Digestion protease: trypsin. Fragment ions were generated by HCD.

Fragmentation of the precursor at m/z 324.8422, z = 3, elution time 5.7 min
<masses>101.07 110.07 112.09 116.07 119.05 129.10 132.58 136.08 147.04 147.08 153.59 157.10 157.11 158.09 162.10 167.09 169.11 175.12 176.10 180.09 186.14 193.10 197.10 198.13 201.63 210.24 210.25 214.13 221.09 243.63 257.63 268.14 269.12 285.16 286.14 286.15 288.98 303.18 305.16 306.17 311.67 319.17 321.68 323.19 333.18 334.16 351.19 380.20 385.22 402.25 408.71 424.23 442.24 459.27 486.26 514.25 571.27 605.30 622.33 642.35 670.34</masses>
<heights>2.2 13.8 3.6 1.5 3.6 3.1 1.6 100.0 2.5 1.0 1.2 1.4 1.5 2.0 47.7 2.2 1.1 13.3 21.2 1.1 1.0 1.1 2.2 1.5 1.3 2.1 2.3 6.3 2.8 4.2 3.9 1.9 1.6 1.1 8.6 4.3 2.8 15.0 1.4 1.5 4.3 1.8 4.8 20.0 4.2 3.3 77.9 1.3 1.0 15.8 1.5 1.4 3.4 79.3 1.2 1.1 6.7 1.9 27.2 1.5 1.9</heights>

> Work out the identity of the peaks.
101.07  Imm-Q
110.07  Imm-H
112.09  Imm-R-NH3
129.10  int(GV-CO)
136.08  Imm-Y
157.10  int(GV)
157.11  y1-H2O
158.09  y1-NH3
167.09  b3-H2O++
175.12  y1
176.10  b3++
186.14  a2
193.10  int(YG-CO)
197.10  b2-NH3
201.63  y3++
214.13  b2
221.09  int(YG)
257.63  b4++
285.16  int(GVQ)
286.14  b5++
286.15  y2-NH3
303.18  y2
311.67  y5++
319.17  precursor-NH3+++
323.19  a3
333.18  b3-H2O
334.16  b3-NH3
351.19  b3
380.20  y6++
385.22  y3-NH3
402.25  y3
408.71  y7++
442.24  y4-NH3
459.27  y4
486.26  a4
514.25  b4
571.27  b5
605.30  y5-NH3
622.33  y5
642.35  a6
670.34  b6

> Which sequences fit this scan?
RGHYGVQR
Conf.: 99%

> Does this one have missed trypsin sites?
Missed after R1; count 1.

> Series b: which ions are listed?
b2, b3, b4, b5 and b6.